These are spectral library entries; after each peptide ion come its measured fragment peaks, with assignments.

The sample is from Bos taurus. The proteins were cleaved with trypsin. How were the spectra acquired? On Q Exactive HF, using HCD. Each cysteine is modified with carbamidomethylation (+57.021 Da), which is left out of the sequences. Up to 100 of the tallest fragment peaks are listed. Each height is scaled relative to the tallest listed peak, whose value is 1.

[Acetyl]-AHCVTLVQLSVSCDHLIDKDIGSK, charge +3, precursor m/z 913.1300
110.071: 0.37 "immonium H"
120.081: 0.16
129.102: 0.06 "y1-H2O"
147.113: 0.11 "y1"
159.092: 0.12
175.118: 0.11
185.129: 0.07
199.107: 0.11
199.181: 0.10
223.121: 0.05 "a2"
227.103: 0.56
228.137: 0.10
251.114: 0.35 "b2"
254.151: 0.05
262.151: 0.10
282.109: 0.11
291.167: 0.14 "y3"
298.097: 0.06
300.119: 0.22
310.112: 0.11
362.170: 0.05
375.232: 0.06
383.149: 0.08 "a3"
390.165: 0.42
404.249: 0.17 "y4"
411.143: 0.31 "b3"
417.214: 0.05
419.198: 0.12
503.250: 0.06
510.212: 0.18 "b4"
519.274: 0.07 "y5"
533.261: 0.06
563.319: 0.09 "y10²⁺"
578.242: 0.06
593.245: 0.14 "b5-H2O"
611.254: 0.15 "b5"
615.317: 0.08
618.271: 0.05
632.323: 0.06
634.332: 0.06
643.305: 0.15
647.372: 0.07 "y6"
685.346: 0.06
687.347: 0.15
706.324: 0.12 "b6-H2O"
721.356: 0.08
722.373: 0.08
724.338: 0.14 "b6"
744.361: 0.06 "y13²⁺"
747.362: 0.05
762.399: 0.10 "y7"
777.415: 0.13
800.395: 0.18
818.383: 0.07
823.416: 0.13 "b7"
835.408: 0.19
854.373: 0.07
875.464: 0.18
875.752: 0.10
876.118: 0.06
904.448: 0.06
904.935: 0.09
907.449: 0.10 "prec-NH3³⁺"
910.423: 0.11
911.440: 0.06
934.464: 0.06 "b8-NH3"
936.448: 0.09
946.435: 0.09
947.433: 0.11
949.470: 0.08 "y17-NH3²⁺"
951.466: 0.08 "b8"
957.487: 0.66
963.463: 0.22
964.470: 0.24
988.563: 0.06 "y9"
1005.415: 0.08
1007.507: 0.13 "y18²⁺"
1062.524: 0.08
1064.537: 0.18 "b9"
1069.432: 0.09
1113.583: 0.09
1114.592: 0.18 "y20²⁺"
1119.548: 0.13
1120.537: 0.08
1125.620: 0.07 "y10"
1127.473: 0.12
1128.498: 0.07
1155.591: 0.05 "y21-NH3²⁺"
1164.131: 0.11 "y21²⁺"
1210.629: 1.00
1235.530: 0.11
1244.134: 0.09 "y22²⁺"
1244.633: 0.16 "y22²⁺ 13C"
1258.600: 0.07
1313.555: 0.10
1373.695: 0.14
1442.625: 0.05
1487.706: 0.13 "y13"
1599.791: 0.08
1673.821: 0.09 "y15"
Estimated probability: 99%

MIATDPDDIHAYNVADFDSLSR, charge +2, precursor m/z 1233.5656
110.072: 0.06 "immonium H"
120.081: 0.08 "immonium F"
126.055: 0.07
137.124: 0.04
138.055: 0.14
168.066: 0.10
171.076: 0.05
172.115: 0.05
175.119: 0.18 "y1"
177.103: 0.05
186.076: 0.10
204.087: 0.26
209.104: 0.05 "int. HA"
217.137: 0.49 "a2"
245.131: 0.32 "b2"
262.152: 0.07 "y2"
270.109: 0.08 "int. ATD-H2O"
288.119: 0.05 "int. ATD"
289.162: 0.10
316.170: 0.18 "b3"
328.113: 0.25 "int. DPD"
413.203: 0.10
417.215: 0.04 "b4"
441.200: 0.08 "int. PDDI"
443.142: 0.06 "int. DPDD"
462.266: 0.56 "y4"
514.234: 0.06 "b5-H2O"
532.243: 0.16 "b5"
550.260: 0.09
577.294: 0.08 "y5"
578.253: 0.16 "int. PDDIH"
615.221: 0.07
649.290: 0.14 "int. PDDIHA"
657.286: 0.05
724.360: 0.44 "y6"
728.311: 0.05
747.847: 0.12 "y13²⁺"
748.351: 0.19 "y13²⁺ 13C"
804.392: 0.05 "y14²⁺"
804.893: 0.06 "y14²⁺ 13C"
812.352: 0.07
813.369: 0.04
839.386: 0.16 "y7"
841.371: 0.05
859.352: 0.12 "b8"
862.406: 0.07
865.375: 0.06
910.424: 0.29 "y8"
926.404: 0.06
959.437: 0.08 "y17-NH3²⁺"
967.944: 0.40 "y17²⁺"
968.446: 1.00
972.424: 0.09 "b9"
1009.488: 0.12 "y9"
1025.476: 0.09 "y18²⁺"
1025.952: 0.08
1067.478: 0.05 "y19-NH3²⁺"
1076.480: 0.13
1081.498: 0.06 "a10"
1107.522: 0.04
1109.490: 0.17 "b10"
1111.511: 0.11 "y20²⁺"
1112.004: 0.20 "y20²⁺ 13C"
1123.533: 0.28 "y10"
1153.533: 0.05
1177.558: 0.04
1180.528: 0.13 "b11"
1203.999: 0.09
1211.551: 0.05
1216.572: 0.06
1225.051: 0.17 "prec-NH3²⁺"
1286.600: 0.48 "y11"
1287.603: 0.52 "y11 13C"
1295.057: 0.07
1343.632: 0.06
1344.599: 0.08
1357.638: 0.51 "y12"
1358.635: 0.71 "y12 13C"
1360.657: 0.04
1457.657: 0.04 "b13"
1458.633: 0.08
1459.673: 0.05
1474.652: 0.05
1494.696: 0.47 "y13"
1495.694: 0.72 "y13 13C"
1549.741: 0.04
1556.724: 0.06 "b14"
1557.711: 0.07
1607.788: 0.11 "y14"
1608.776: 0.21
1651.780: 0.05
1722.817: 0.06 "y15"
1723.804: 0.12
1743.771: 0.07
1838.841: 0.06
1934.899: 0.13 "y17"
1935.892: 0.36
2005.879: 0.05
2050.903: 0.06
2051.943: 0.04
Estimated probability: 99%